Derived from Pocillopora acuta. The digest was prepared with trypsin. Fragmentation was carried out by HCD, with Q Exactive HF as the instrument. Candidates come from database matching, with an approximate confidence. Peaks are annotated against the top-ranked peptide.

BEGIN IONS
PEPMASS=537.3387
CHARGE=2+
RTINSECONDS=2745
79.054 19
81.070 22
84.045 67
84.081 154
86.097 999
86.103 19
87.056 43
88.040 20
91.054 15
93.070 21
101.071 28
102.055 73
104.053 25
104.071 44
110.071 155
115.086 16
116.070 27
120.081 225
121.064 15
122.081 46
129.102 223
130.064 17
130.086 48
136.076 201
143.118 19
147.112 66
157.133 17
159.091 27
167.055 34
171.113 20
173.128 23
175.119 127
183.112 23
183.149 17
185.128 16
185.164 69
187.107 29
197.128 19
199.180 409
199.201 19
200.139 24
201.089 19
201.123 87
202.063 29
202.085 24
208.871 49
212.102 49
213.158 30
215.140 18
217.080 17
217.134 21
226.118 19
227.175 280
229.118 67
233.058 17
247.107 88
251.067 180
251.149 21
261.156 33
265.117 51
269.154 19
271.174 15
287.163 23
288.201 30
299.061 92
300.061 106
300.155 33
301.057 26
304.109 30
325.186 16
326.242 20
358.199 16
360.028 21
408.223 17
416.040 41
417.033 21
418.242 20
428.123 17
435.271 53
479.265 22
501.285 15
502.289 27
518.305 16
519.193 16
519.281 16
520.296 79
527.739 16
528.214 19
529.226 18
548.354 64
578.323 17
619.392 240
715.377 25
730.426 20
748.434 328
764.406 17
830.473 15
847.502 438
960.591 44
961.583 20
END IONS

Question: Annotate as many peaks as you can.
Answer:
| m/z | ion |
|---|---|
| 175.119 | y1 +R |
| 288.201 | y2 +I |
| 435.271 | y3 +F |
| 548.354 | y4 +L |
| 619.392 | y5 +A |
| 748.434 | y6 +E |
| 847.502 | y7 +V |
| 960.591 | y8 +L |
| 227.175 | b2 +LL |
| 326.242 | b3 +V |
| 271.174 | y2-NH3 |
| 418.242 | y3-NH3 |
| 730.426 | y6-H2O |
| 830.473 | y7-NH3 |
| 199.180 | a2 |
| 157.133 | internal AL-CO |
| 185.128 | internal AL |
| 185.164 | internal LV-CO |
| 201.123 | internal VE-CO |
| 213.158 | internal LV |
| 229.118 | internal VE |
| 300.155 | internal VEA |
| 84.045 | imm E-H2O |
| 86.097 | imm L/I |
| 102.055 | imm E |
| 120.081 | imm F |

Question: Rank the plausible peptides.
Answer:
* LLVEALFIR: 99%